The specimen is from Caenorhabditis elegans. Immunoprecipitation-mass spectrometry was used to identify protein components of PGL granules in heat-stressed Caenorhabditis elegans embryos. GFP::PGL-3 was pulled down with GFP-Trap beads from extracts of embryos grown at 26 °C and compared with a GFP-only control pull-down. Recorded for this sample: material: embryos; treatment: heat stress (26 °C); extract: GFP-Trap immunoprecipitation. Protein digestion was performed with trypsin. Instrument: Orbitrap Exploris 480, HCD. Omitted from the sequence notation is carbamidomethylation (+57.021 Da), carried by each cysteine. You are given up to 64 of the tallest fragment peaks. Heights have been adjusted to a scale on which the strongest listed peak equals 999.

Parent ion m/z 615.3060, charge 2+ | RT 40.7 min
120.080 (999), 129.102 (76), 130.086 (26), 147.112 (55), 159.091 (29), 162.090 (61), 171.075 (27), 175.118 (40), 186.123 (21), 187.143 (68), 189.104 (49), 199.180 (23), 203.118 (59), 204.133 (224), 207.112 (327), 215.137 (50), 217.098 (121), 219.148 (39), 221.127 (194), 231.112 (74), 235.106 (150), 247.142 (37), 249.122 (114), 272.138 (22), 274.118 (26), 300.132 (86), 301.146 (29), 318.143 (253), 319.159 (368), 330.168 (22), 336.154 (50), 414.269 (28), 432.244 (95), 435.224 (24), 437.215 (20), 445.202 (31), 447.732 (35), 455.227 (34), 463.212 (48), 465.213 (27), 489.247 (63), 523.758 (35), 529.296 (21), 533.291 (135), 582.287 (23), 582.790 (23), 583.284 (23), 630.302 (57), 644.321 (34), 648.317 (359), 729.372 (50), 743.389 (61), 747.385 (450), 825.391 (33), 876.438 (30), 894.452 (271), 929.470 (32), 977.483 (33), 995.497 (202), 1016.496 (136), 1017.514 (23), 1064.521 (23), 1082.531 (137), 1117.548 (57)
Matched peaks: 147.112 (y1) | 204.133 (y2) | 319.159 (y3) | 432.244 (y4) | 533.291 (y5) | 648.317 (y6) | 747.385 (y7) | 894.452 (y8) | 447.732 (y8(2+)) | 995.497 (y9) | 1082.531 (y10) | 235.106 (b2) | 336.154 (b3) | 582.287 (b5) | 129.102 (y1-18) | 130.086 (y1-17) | 186.123 (y2-18) | 301.146 (y3-18) | 630.302 (y6-18) | 729.372 (y7-18) | 876.438 (y8-18) | 977.483 (y9-18) | 489.247 (y9-18(2+)) | 1064.521 (y10-18) | 217.098 (b2-18) | 318.143 (b3-18) | 465.213 (b4-18) | 207.112 (a2) | 187.143 (int TL-28) | 215.137 (int TL) | 219.148 (int FV-28) | 221.127 (int TF-28) | 231.112 (int TF-18) | 247.142 (int FV) | 249.122 (int TF) | 435.224 (int STFV) | 120.080 (imm. F)
Call: FSTFVDTLN(+0.98)GK (confidence 0.99)
PTMs: deamidation on N9 | Monoisotopic mass: 1228.5976 Da | Intensity explained: 83% | Taxon: Caenorhabditis elegans